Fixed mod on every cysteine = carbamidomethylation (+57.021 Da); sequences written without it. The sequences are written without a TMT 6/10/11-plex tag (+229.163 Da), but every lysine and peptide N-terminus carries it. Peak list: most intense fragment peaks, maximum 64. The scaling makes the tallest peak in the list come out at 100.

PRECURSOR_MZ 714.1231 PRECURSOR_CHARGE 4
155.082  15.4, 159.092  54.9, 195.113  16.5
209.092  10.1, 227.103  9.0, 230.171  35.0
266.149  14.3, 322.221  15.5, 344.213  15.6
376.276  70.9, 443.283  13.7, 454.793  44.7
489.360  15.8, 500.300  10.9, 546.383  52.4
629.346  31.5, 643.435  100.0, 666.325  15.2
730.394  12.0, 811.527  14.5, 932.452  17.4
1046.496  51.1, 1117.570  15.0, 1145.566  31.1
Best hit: NVGETSDGGVWWEGLEPPAPGIK, 99%
Modified residues: only the fixed ones; Bond coverage: 14 of 22; Source protein: phosphoenolpyruvate carboxykinase (GTP) (pck2, Q6P3H6); Neutral mass: 2852.463 Da; Specificity: one end was not made by the enzyme; Residues the ladder does not order: S6-D7, W11-E16, P18-A19
Fragment annotation:
- 155.082: int(PG)
- 159.092: imm W
- 195.113: int(PP)
- 209.092: int(EP-H2O)
- 227.103: int(EP)
- 230.171: cleaved tag
- 266.149: int(PPA)
- 322.221: y4++
- 344.213: b1
- 376.276: y1
- 443.283: b2
- 454.793: y7++
- 489.360: y2
- 500.300: b3
- 546.383: y3
- 629.346: b4
- 643.435: y4
- 730.394: b5
- 811.527: y6
- 932.452: b7
- 1046.496: b9
- 1117.570: a10
- 1145.566: b10

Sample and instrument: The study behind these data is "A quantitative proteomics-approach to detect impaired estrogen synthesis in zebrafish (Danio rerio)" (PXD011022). Sample origin: Danio rerio. Conditions of this sample: material: liver; time: 21 days exposure. Digestion enzyme: trypsin. The measurements were made on Q Exactive.